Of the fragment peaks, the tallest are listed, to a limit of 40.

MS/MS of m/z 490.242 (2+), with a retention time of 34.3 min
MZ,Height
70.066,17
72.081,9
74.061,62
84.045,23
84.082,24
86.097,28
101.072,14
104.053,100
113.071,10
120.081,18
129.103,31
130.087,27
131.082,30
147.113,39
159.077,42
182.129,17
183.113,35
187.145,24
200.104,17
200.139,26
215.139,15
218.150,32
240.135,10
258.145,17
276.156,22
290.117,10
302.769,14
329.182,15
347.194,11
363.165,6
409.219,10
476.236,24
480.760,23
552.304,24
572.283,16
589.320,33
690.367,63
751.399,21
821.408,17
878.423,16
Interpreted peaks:
a1	74.061
imm E-H2O	84.045
imm K-NH3	84.082
imm L/I	86.097
imm M	104.053
y1-H2O	129.103
y1-NH3	130.087
a2	131.082
y1	147.113
b2	159.077
int TL-CO	187.145
y2-H2O	200.139
int TL	215.139
y2	218.150
b3	290.117
y3-H2O	329.182
y3	347.194
y4	476.236
y5	589.320
y6	690.367
y7	821.408
y8	878.423
Proposed peptide: TGMTLEEAK
Certainty: 0.99
Also possible: nothing close
Calculated monoisotopic mass: 978.4692 Da
Intensity explained: 70%
Bonds covered: 8 of 8
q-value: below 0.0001
Source protein: Mitochondrial import inner membrane translocase subunit Tim16 (blp, Q9VF08)
Location: 54-62
Protein's organism: Drosophila melanogaster
Observed mass: 978.469 Da
Order taken from the database: none

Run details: The specimen is from Drosophila melanogaster. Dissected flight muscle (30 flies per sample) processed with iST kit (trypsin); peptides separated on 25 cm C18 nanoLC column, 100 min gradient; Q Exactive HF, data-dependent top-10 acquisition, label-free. Recorded for this sample: material: flight muscle. Protease for the digest: trypsin. The fragmentation method was HCD, and the measurements were made on Q Exactive HF.